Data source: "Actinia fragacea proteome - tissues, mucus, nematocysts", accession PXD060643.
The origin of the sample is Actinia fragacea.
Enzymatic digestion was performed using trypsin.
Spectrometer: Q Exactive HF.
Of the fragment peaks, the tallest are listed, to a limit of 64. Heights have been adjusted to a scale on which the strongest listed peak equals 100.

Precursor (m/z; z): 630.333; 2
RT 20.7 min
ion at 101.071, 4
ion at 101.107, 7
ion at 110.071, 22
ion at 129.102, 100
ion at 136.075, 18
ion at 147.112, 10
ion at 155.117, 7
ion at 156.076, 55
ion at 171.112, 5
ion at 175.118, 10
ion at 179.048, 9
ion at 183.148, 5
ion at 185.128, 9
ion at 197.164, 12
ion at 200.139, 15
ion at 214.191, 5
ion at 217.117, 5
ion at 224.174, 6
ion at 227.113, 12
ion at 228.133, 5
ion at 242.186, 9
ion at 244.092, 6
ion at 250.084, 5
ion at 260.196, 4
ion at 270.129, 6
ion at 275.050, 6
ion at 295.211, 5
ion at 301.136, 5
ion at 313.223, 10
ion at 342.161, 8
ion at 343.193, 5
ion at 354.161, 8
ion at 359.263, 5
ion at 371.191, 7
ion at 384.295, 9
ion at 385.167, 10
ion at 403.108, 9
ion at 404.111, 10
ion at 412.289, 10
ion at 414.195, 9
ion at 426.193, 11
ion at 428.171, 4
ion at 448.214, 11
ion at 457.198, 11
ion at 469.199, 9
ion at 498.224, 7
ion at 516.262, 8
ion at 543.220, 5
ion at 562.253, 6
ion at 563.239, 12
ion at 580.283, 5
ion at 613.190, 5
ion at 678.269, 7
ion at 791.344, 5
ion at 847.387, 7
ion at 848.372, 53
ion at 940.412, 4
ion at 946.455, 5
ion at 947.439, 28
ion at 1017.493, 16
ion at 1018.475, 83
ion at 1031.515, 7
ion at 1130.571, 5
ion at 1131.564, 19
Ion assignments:
175.12	y1 +R
448.21	y4 +ESG
563.24	y5 +N(deam)
678.27	y6 +D
791.34	y7 +I
848.37	y8 +G
947.44	y9 +V
1018.48	y10 +A
1131.56	y11 +I
242.19	b2 +KI
313.22	b3 +A
412.29	b4 +V
224.17	b2-H2O
295.21	b3-H2O
101.11	a1
214.19	a2
384.30	a4
228.13	AVG internal
Potential peptides:
#1 KIAVGIDN(deam)ESGR | 0.98
Formula: C52H90N16O20
Calculated mass: 1258.6517 Da
Matched intensity: 37%
Protein match: DELTA-actitoxin-Afr1e (A0A515MEM9)
Residues whose order the peaks leave open: E9-G11